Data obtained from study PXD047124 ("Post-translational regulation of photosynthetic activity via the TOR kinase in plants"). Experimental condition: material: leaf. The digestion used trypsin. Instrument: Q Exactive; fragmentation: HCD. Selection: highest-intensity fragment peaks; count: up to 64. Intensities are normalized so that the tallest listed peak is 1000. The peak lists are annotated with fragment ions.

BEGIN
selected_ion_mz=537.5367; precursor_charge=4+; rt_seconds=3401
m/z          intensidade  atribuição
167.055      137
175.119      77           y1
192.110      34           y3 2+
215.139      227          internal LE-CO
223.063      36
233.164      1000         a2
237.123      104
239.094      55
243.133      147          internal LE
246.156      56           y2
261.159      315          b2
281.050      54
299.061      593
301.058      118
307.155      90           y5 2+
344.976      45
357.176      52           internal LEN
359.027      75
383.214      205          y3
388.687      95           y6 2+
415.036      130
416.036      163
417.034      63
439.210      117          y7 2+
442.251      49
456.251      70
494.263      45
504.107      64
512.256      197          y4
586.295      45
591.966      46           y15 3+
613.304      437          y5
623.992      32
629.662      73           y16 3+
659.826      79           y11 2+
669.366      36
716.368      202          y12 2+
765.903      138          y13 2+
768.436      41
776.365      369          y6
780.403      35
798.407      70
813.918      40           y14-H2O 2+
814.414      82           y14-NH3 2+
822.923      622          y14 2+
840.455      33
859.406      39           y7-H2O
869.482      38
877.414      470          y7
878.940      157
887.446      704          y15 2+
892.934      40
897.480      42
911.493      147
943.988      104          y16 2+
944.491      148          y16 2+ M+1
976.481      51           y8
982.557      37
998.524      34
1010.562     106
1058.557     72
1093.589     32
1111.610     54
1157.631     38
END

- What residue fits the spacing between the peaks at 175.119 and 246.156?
  The gap is 71.037, which matches alanine (A), residue mass 71.037.

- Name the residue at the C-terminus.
  Arginine [R].

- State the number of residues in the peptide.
  Residues: 18.

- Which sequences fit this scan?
  IFLENVIRDAVTYTEHAR
Match confidence: 99%

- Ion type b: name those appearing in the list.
  b2.